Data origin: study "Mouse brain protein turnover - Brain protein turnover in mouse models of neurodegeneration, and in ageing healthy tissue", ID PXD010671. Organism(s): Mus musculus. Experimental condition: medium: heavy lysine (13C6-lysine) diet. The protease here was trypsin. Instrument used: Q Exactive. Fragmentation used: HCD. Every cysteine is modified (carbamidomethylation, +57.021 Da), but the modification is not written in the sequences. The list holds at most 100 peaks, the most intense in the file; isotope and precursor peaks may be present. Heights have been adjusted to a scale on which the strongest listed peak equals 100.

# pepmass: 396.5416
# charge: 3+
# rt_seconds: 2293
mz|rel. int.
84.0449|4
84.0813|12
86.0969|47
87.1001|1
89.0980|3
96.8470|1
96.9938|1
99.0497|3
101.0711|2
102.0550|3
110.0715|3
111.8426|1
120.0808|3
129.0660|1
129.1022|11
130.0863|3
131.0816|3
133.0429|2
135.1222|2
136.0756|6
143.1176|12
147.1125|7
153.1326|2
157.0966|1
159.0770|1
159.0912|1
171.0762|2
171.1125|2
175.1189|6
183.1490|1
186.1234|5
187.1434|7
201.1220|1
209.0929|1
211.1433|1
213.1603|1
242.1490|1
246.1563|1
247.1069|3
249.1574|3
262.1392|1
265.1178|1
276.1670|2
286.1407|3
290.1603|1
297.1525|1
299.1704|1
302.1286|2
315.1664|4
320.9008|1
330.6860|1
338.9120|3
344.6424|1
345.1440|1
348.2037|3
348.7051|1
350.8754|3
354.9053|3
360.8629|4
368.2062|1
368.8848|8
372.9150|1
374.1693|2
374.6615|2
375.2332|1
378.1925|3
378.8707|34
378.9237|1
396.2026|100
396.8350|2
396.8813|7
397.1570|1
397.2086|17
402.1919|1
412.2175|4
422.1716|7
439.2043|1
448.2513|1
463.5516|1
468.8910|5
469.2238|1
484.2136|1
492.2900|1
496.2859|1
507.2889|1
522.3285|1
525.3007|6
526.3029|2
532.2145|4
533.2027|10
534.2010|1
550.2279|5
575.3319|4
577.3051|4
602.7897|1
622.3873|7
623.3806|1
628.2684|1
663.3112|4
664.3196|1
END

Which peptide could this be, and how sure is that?
GKEPLLQCDK
Certainty: 0.99

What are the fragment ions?
mz,ion
84.0449,immonium E-18
84.0813,immonium K-17
86.0969,immonium L/I
87.1001,immonium L/I isotope
101.0711,immonium Q
102.0550,immonium E
129.1022,y(1)-18
130.0863,y(1)-17
133.0429,immonium C(cam)
147.1125,y(1)
186.1234,b(2)
262.1392,y(2)
297.1525,b(3)-18
315.1664,b(3)
412.2175,b(4)
422.1716,y(3)
507.2889,b(5)-18
525.3007,b(5)
526.3029,b(5) isotope
532.2145,y(4)-18
533.2027,y(4)-17
534.2010,y(4)-17 isotope
550.2279,y(4)
663.3112,y(5)
664.3196,y(5) isotope